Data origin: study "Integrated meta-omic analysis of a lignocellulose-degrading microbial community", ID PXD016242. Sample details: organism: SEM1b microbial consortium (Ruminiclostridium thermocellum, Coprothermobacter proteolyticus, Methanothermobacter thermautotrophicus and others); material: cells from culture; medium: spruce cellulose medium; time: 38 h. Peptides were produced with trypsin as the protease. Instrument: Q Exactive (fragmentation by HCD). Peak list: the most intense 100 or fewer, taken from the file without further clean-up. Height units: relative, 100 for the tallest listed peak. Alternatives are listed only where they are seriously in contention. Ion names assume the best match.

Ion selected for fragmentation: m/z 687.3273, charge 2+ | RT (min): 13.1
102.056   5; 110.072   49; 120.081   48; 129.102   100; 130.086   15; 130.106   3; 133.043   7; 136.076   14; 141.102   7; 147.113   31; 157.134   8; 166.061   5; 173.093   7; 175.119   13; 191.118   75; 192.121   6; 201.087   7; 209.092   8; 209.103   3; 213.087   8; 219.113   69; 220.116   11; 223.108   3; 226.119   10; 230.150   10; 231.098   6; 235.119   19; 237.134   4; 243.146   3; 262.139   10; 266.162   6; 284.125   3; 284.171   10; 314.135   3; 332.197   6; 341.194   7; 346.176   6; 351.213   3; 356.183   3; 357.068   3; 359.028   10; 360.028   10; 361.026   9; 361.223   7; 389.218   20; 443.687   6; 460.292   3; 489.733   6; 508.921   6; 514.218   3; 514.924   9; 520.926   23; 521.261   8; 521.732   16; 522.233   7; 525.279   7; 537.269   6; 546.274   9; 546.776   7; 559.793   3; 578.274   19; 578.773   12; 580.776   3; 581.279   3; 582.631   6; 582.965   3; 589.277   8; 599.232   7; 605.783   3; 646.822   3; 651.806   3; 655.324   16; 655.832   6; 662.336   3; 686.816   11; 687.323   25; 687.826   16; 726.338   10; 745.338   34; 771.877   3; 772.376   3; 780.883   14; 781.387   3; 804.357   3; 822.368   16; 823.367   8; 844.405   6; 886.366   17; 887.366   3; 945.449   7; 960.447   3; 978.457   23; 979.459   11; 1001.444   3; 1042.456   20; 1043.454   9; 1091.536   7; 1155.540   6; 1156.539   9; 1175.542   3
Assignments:
- 147.113: y1 +K
- 284.171: y2 +H
- 589.277: y5 +SM[Oxidation]A
- 726.338: y6 +H
- 886.366: y7 +C[Carbamidomethyl]
- 443.687: y7 2+
- 1042.456: y9 +GV
- 521.732: y9 2+
- 1155.540: y10 +L
- 578.274: y10 2+
- 651.806: y11 2+ +F
- 219.113: b2 +AF
- 332.197: b3 +L
- 389.218: b4 +G
- 129.102: y1-H2O
- 130.086: y1-NH3
- 266.162: y2-H2O
- 525.279: y5-CH4SO
- 662.336: y6-CH4SO
- 822.368: y7-CH4SO
- 978.457: y9-CH4SO
- 489.733: y9-CH4SO 2+
- 1091.536: y10-CH4SO
- 546.274: y10-CH4SO 2+
- 191.118: a2
- 361.223: a4
- 655.324: p-CH4SO 2+
- 687.323: p 2+
- 209.103: internal AH
- 110.072: immonium H
- 120.081: immonium F
- 133.043: immonium C(cam)
- 130.106: y1-H2O 13C
- 192.121: a2 13C
- 220.116: b2 13C
- 522.233: y9 2+ 13C
- 546.776: y10-CH4SO 2+ 13C
- 578.773: y10 2+ 13C
- 655.832: p-CH4SO 2+ 13C
- 687.826: p 2+ 13C
- 823.367: y7-CH4SO 13C
- 887.366: y7 13C
- 979.459: y9-CH4SO 13C
- 1043.454: y9 13C
- 1156.539: y10 13C
Proposed sequence: AFLGVC[Carbamidomethyl]HSM[Oxidation]AHK
Probability correct: 99%
Modified residues: carbamidomethylation on C6 and oxidation on M9
Molecular formula: C59H92N18O16S2
Precursor error: +1.5 ppm
Share of listed intensity explained: 66%
Cleavages seen: 9 of 11
Neutral mass: 1372.640 Da
Termini: one end was not made by the enzyme